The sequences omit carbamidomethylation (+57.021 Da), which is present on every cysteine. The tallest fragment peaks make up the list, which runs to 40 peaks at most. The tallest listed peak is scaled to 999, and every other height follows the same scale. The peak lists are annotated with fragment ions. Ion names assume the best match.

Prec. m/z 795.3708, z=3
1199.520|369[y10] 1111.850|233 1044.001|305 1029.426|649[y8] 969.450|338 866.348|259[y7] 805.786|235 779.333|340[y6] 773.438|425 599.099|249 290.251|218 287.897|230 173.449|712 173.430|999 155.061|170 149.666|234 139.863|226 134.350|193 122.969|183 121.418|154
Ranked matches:
1. GATSLQQEIQEGIYSGSCYHR (0.60)
2. another sequence or form (0.40)
Observed mass: 2383.091 Da

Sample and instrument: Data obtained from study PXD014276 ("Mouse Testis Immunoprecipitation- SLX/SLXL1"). Species of origin: Mus musculus. Recorded for this sample: material: testis lysate; treatment: SLX/SLXL1 antibody immunoprecipitation. Cleaved with trypsin. How were the ions fragmented? By HCD.